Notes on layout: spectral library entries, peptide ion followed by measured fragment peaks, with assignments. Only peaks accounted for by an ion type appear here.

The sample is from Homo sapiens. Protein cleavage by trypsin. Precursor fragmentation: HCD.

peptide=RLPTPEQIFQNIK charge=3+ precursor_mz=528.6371
MZ: 101.072, rel: 1526, label: Imm-Q;
MZ: 120.081, rel: 2883, label: Imm-F;
MZ: 130.086, rel: 562, label: y1-NH3;
MZ: 147.113, rel: 531, label: y1;
MZ: 199.107, rel: 562, label: internal PT;
MZ: 227.102, rel: 2710, label: internal PE;
MZ: 270.193, rel: 574, label: b2;
MZ: 274.172, rel: 705, label: b5-H2O++;
MZ: 276.134, rel: 427, label: internal FQ;
MZ: 325.188, rel: 514, label: y5++;
MZ: 347.698, rel: 729, label: b6++;
MZ: 355.162, rel: 1454, label: internal PEQ;
MZ: 374.241, rel: 800, label: y3;
MZ: 390.177, rel: 796, label: internal FQN;
MZ: 411.728, rel: 386, label: b7++;
MZ: 440.297, rel: 618, label: a4;
MZ: 450.285, rel: 2588, label: b4-H2O;
MZ: 468.295, rel: 9999, label: b4;
MZ: 484.289, rel: 587, label: y4-H2O;
MZ: 502.298, rel: 1897, label: y4;
MZ: 550.295, rel: 1482, label: y9-NH3++;
MZ: 558.807, rel: 466, label: y9++;
MZ: 559.308, rel: 566, label: y9++ 13C;
MZ: 649.368, rel: 9804, label: y5;
MZ: 694.390, rel: 4987, label: b6;
MZ: 762.453, rel: 6122, label: y6;
MZ: 822.448, rel: 6674, label: b7;
MZ: 873.482, rel: 2062, label: y7-NH3;
MZ: 890.505, rel: 1999, label: y7
Reliability: very high